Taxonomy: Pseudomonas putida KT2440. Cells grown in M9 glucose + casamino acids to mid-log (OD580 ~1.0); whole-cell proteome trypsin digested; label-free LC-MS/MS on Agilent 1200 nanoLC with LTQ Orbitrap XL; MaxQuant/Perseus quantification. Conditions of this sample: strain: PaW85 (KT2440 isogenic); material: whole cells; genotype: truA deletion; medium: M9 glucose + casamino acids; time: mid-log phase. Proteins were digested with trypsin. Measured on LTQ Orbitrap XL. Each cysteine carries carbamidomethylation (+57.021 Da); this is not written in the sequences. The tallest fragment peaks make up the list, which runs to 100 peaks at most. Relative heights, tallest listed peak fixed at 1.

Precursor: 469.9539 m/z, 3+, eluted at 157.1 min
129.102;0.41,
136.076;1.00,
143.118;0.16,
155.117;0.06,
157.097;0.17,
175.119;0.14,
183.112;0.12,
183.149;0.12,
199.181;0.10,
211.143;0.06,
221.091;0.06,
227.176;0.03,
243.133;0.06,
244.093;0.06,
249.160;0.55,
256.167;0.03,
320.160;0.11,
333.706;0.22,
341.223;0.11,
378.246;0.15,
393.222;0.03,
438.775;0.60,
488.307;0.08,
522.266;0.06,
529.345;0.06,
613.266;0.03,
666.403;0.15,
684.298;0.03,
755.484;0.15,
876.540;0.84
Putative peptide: LYGVVPIHQLLR (90%)
PTMs: none
Precursor error: +0.0 ppm
Explained intensity: 82%
Bonds covered: 5 of 11
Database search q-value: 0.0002
Species: Pseudomonas putida
Observed mass: 1406.840 Da
Order taken from the database: L1-V4, P6-I7, Q9-L11
Annotated peaks:
* 136.076 = imm(Y)
* 876.540 = y7+
* 438.775 = y7++
* 249.160 = a2+
* 129.102 = int GV-CO
* 333.706 = y5++
* 157.097 = int GV
* 666.403 = y5+
* 175.119 = y1+
* 183.149 = int PI-CO
* 320.160 = int YGV
* 199.181 = int LL-CO
* 488.307 = y8++
* 221.091 = int YG
* 211.143 = int PI
* 529.345 = y4+
* 227.176 = int LL
* 256.167 = int GVV